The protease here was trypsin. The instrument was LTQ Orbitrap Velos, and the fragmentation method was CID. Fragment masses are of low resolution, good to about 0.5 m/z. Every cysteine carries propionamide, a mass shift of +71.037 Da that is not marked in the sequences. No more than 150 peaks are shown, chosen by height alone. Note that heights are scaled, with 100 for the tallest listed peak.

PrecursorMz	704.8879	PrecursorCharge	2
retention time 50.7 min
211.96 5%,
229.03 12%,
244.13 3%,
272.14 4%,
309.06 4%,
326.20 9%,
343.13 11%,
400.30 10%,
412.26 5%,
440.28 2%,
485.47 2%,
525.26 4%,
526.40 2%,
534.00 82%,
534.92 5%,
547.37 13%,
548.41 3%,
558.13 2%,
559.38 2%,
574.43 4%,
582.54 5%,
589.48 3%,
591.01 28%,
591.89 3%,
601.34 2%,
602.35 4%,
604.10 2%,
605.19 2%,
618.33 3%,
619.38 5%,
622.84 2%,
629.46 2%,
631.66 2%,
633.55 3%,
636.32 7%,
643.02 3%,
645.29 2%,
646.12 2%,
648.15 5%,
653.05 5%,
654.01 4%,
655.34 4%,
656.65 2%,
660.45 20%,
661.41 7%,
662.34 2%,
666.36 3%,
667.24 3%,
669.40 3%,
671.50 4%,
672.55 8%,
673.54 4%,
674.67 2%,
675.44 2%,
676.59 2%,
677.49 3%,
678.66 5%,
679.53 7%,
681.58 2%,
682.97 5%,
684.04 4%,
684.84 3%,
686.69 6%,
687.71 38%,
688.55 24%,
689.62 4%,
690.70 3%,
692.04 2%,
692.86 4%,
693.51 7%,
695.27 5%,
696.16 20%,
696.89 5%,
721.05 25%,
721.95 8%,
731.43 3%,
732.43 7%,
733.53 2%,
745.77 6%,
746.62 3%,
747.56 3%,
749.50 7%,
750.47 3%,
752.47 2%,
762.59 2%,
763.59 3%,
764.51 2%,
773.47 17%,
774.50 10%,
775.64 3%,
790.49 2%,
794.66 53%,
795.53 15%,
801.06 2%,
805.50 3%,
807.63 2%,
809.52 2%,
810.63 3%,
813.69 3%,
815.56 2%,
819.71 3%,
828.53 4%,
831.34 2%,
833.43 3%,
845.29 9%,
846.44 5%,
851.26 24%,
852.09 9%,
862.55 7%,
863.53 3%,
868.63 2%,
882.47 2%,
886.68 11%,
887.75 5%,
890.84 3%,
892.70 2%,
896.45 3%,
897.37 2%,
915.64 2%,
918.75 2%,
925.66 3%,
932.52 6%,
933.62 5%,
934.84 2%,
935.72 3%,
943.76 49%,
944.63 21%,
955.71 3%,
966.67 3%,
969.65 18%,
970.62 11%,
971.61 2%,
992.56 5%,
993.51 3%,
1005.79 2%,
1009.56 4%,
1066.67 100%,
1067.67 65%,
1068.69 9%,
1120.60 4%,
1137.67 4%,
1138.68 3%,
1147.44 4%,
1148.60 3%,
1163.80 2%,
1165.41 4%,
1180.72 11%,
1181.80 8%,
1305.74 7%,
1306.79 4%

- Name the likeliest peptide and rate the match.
  NNNPPVILFGAPR [almost certain]

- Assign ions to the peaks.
  1066.67,y10
534.00,y10 2+
1067.67,y10 M+1
591.01,y11 2+
660.45,y6
696.16,parent-H2O 2+
969.65,y9
773.47,y7
547.37,y5
229.03,b2
1180.72,y11
970.62,y9 M+1
343.13,b3
400.30,y4
774.50,y7 M+1
326.20,b3-NH3 or y3-NH3
1181.80,y11 M+1
661.41,y6 M+1
636.32,b6
749.50,b7
732.43,b7-NH3
862.55,b8
992.56,b9-NH3
412.26,a4
272.14,y2
1009.56,b9
1137.67,b11
1120.60,b11-NH3
548.41,y5 M+1
618.33,b6-H2O
993.51,b9-NH3 M+1
863.53,b8 M+1
1138.68,b11 M+1
731.43,b7-H2O
750.47,b7 M+1
440.28,b4
733.53,b7-NH3 M+1